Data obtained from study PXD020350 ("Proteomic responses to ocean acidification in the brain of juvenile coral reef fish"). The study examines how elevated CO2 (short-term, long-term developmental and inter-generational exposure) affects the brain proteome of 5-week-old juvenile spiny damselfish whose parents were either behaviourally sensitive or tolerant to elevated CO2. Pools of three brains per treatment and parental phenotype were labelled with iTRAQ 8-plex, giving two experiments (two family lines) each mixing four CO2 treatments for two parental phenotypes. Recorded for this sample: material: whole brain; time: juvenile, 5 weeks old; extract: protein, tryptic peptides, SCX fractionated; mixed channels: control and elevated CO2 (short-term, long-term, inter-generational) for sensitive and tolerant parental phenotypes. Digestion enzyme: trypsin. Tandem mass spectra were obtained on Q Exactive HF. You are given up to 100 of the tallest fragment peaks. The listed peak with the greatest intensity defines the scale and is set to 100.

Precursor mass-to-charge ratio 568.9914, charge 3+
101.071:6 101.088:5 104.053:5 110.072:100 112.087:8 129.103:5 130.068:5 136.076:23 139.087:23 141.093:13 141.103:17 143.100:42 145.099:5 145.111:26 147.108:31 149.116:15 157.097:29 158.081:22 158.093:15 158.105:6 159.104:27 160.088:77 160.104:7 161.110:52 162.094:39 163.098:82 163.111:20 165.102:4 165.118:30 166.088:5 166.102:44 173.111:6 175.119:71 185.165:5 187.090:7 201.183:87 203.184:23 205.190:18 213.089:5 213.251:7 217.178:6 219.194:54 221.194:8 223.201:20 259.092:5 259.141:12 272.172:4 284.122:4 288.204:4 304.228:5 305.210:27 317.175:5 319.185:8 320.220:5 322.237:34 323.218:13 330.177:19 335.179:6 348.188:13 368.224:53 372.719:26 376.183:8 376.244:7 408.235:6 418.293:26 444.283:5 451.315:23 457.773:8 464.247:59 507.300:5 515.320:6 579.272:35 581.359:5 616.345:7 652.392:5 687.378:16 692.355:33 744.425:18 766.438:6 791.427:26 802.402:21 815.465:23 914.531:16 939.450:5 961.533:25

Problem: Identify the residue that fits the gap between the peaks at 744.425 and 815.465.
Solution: Gap 71.040: alanine (A), residue mass 71.037.

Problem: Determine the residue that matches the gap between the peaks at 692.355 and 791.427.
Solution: Taking the difference yields 99.072, in agreement with valine (V), residue mass 99.068.

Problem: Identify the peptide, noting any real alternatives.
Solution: [iTRAQ8plex]-RAPDAVVIDSTTR (confidence 0.99)

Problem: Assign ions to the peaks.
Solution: 175.119 = y1, 464.247 = y4, 579.272 = y5, 692.355 = y6, 305.210 = cleaved tag, 791.427 = y7, 372.719 = b4++, 961.533 = y9, 815.465 = b5, 744.425 = b4, 914.531 = b6, 158.093 = y1-NH3, 259.141 = y2-NH3, 112.087 = imm(R-NH3), 457.773 = b6++, 408.235 = b5++, 515.320 = b2-NH3, 507.300 = b7++, 284.122 = internal APD

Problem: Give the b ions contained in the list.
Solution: b4, b5, b6 and b7.